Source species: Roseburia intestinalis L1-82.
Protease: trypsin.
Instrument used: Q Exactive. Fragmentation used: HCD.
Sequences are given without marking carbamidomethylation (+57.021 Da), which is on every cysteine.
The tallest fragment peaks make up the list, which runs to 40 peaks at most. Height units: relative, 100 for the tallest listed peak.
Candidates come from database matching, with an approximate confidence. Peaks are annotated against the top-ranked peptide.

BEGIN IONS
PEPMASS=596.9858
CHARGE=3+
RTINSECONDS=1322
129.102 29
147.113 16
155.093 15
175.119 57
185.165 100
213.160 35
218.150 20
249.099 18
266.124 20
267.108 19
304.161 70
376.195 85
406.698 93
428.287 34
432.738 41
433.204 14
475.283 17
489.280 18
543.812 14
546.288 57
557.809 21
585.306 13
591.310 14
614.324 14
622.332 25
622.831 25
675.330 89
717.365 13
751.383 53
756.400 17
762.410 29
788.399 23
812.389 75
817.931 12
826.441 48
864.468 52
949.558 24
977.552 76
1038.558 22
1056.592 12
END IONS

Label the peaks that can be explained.
175.119: y1, 249.099: b2-NH3, 266.124: b2, 267.108: internal HE, 304.161: y2, 376.195: b6++, 406.698: y6++, 432.738: b7++, 433.204: y3, 489.280: b8++, 546.288: y4, 557.809: b9++, 591.310: precursor-NH3+++, 622.332: b10++, 622.831: b10++ M+1, 675.330: y5, 751.383: b6, 762.410: y12++, 812.389: y6, 817.931: y13-NH3++, 826.441: y13++, 864.468: b7, 949.558: a8, 977.552: b8, 1038.558: y8

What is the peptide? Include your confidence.
HQTRIDLIHEIEER (secure, 99%)

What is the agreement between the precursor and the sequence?
With a calculated m/z of 596.9832, the error comes to +4.3 ppm.

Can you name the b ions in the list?
b2, b6, b7, b8, b9 and b10.